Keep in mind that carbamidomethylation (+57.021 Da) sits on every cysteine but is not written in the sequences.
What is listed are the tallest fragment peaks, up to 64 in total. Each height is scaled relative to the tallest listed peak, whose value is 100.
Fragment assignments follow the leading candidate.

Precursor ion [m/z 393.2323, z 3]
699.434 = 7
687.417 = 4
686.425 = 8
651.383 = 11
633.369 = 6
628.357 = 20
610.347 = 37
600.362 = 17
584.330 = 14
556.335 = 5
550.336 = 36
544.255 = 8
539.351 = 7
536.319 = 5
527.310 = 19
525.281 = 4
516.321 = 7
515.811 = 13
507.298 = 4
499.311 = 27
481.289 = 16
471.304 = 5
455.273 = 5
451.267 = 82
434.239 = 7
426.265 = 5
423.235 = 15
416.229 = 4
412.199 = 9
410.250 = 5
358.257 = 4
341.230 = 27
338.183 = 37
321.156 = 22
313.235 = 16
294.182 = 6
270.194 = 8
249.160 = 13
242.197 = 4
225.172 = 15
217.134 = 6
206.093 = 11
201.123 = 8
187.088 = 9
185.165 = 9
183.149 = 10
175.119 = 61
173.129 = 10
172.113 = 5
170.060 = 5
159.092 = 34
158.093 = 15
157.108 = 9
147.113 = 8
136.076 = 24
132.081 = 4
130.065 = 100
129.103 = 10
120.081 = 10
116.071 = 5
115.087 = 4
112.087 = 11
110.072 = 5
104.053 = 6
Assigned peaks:
ion	m/z
imm. R-NH3	112.087
imm. Y	136.076
y1-H2O+	157.108
y1-NH3+	158.093
imm. W	159.092
int TV-CO	173.129
y1+	175.119
int TV	201.123
a2+	242.197
b2+	270.194
a3+	313.235
y2-NH3+	321.156
y2+	338.183
b3+	341.230
y3-NH3+	434.239
y3+	451.267
a4+	499.311
b4+	527.310
y4+	550.336
a5+	600.362
b5-H2O+	610.347
b5+	628.357
y5-H2O+	633.369
y5+	651.383
Candidate peptides:
1) RIAWTVLYR - 99%
PTMs: none
Molecular formula: C56H88N16O12
Calculated mass: 1176.6768 Da
Precursor error: -1.4 ppm
Backbone bonds with an ion: 7 of 8
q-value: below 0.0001
Source protein: Large ribosomal subunit protein eL24 (rpl-24, Q7SDU2)
Organism: Neurospora crassa
Measured neutral mass: 1176.675 Da

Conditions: Sample species: Neurospora crassa. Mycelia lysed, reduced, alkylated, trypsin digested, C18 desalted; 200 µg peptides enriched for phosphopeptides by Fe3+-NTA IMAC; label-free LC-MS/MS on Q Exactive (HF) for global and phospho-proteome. Recorded for this sample: strain: FGSC 2489; genotype: wild type; medium: Vogel's salts, pre-grown on 2% sucrose; treatment: D-galacturonic acid + L-rhamnose; dose: 1 mM each; time: 2 minute. The proteins were cleaved with trypsin.